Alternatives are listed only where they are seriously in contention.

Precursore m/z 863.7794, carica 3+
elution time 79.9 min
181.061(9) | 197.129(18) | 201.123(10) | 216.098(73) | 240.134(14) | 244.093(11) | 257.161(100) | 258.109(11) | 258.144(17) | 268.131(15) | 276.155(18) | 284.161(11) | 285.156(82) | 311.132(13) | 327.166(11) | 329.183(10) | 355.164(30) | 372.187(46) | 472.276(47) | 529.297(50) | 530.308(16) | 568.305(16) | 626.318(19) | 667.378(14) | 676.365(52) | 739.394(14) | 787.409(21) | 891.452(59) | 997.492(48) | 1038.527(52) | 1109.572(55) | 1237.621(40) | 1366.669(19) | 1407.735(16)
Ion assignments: 276.155 y2+; 472.276 y4+; 529.297 y5+; 676.365 y6+; 891.452 y8+; 1038.527 y9+; 1109.572 y10+; 1237.621 y11+; 1366.669 y12+; 285.156 b2+; 372.187 b3+; 568.305 b5+; 667.378 b6+; 997.492 b9+; 258.144 y2-H2O+; 268.131 b2-NH3+; 355.164 b3-NH3+; 257.161 a2+; 197.129 internal PV; 201.123 internal LS; 216.098 internal SQ; 244.093 internal NE; 258.109 internal EQ; 284.161 internal SPV; 626.318 internal PVVSNE
Candidate: [Carbamidomethyl]-NLSPVVSNELLEQAFSQFGPVEK
Chance of being right: 0.65
Could also be: none
Neutral mass: 2588.316 Da

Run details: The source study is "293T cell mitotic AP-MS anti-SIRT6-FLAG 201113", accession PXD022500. Sample organism: Homo sapiens. Sample details: strain: HEK293T; material: cells; treatment: paclitaxel (mitotic arrest); time: mitosis; medium: DMEM with 10% fetal bovine serum; extract: anti-FLAG immunoprecipitation, in-gel digest. Peptides were produced with trypsin as the protease. Acquisition details: instrument Q Exactive HF, fragmentation HCD.